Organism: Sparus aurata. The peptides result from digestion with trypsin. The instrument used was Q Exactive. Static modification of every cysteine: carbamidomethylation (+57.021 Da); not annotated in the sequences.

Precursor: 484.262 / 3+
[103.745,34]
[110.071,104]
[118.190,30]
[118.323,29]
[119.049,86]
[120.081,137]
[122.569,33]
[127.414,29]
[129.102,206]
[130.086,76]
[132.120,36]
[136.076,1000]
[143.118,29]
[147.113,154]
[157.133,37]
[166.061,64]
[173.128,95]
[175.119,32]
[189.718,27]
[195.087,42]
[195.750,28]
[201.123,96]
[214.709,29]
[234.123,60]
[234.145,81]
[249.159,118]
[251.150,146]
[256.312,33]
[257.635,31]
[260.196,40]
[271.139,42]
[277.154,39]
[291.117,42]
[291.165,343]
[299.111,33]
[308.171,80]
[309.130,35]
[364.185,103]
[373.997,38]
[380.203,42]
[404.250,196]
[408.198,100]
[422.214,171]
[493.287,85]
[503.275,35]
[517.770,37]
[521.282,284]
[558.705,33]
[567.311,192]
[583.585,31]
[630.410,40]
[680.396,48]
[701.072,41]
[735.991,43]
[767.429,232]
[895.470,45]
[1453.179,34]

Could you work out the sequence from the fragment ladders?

The precursor's neutral mass is 1449.764 Da, given m/z 484.262 and charge 3+.

y ions: C-terminus first, starting mass water plus a proton (19.018):
y1 147.113: +128.095 = K
y2 234.145: +87.032 = S
y3 291.165: +57.020 = G
y4 404.250: +113.085 = L/I
y5 567.311: +163.061 = Y
y6 680.396: +113.085 = L/I
y7 767.429: +87.033 = S
The last y ion falls 683.34 short of MH+, which corresponds to a gap, left open

b fragments, read from the N-terminus, starting with one proton (1.007):
b2 251.150: +250.143 = a mass that would fit H + L/I
b3 308.171: +57.021 = G
b4 422.214: +114.043 = N
b5 521.282: +99.068 = V

Across the two ladders, b 521.282 to the complement of y 767.429: 163.07 = Y

Together the steps give [250.143]GNVYSLYLGSK, with each open stretch written as its mass. L = Leu or Ile.

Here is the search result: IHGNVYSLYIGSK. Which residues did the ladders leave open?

Gap 250.143 -> IH (250.143)
Total: 1449.762 Da calculated, 1449.764 Da from the precursor.

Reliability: 99%
Fragment ions: 110.071 immonium H, 129.102 y1-H2O, 130.086 y1-NH3, 136.076 immonium Y, 147.113 y1, 173.128 int SL-CO, 195.087 int HG, 201.123 int SL, 234.145 y2, 249.159 int LY-CO, 251.150 b2, 271.139 int GNV, 277.154 int LY, 291.165 y3, 308.171 b3, 309.130 int HGN, 364.185 int YSL, 404.250 y4, 408.198 int HGNV, 422.214 b4, 493.287 a5, 503.275 b5-H2O, 521.282 b5, 567.311 y5, 680.396 y6, 767.429 y7